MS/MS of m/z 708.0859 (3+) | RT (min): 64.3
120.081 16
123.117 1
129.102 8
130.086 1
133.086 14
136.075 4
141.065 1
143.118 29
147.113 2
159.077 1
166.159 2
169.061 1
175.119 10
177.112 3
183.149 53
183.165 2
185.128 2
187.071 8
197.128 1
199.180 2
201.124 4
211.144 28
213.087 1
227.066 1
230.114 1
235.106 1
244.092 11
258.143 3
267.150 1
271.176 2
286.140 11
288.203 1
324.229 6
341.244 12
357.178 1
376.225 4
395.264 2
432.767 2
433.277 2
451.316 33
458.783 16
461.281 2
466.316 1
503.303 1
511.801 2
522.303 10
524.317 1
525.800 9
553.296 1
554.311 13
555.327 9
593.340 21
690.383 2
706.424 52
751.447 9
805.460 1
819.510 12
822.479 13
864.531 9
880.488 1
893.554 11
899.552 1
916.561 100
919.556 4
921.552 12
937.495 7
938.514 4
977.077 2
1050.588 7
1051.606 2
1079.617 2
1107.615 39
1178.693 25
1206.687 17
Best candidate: [Carbamidomethyl]-IDLRPVLGEGVPILASFLR (confidence 40%); ID[Carbamidomethyl]LRPVLGEGVPILASFLR (confidence 30%)
Annotation (top candidate):
120.081 → F immonium
141.065 → int(AS-H2O)
143.118 → a1
159.077 → int(AS)
169.061 → int(GE-H2O)
175.119 → y1
183.149 → int(PI-CO)
185.128 → int(LA)
187.071 → int(GE)
197.128 → int(PV)
211.144 → int(PI)
235.106 → int(SF)
244.092 → int(GEG)
258.143 → a2
271.176 → y2-NH3
286.140 → b2
288.203 → y2
324.229 → int(PIL)
357.178 → int(LGEG)
376.225 → b6²⁺
395.264 → int(PILA)
432.767 → b7²⁺
458.783 → y8²⁺
461.281 → b8²⁺
466.316 → int(LRPV)
522.303 → y4
525.800 → b9²⁺
553.296 → int(PVLGEG)
554.311 → b10²⁺
555.327 → b4
593.340 → y5
706.424 → y6
751.447 → b6
819.510 → y7
864.531 → b7
893.554 → a8
916.561 → y8
921.552 → b8
1050.588 → b9
1079.617 → a10
1107.615 → b10
1178.693 → a11
1206.687 → b11

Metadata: Derived from Homo sapiens. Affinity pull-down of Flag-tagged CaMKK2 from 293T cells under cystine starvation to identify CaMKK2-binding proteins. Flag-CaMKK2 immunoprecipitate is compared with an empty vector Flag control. Sample conditions: strain: HEK293T; material: cells; genotype: Flag empty vector; treatment: pull-down control (Flag empty vector); extract: anti-Flag immunoprecipitate. Digestion was done with trypsin. Mass spectrometer: Q Exactive. Fragmentation method: HCD.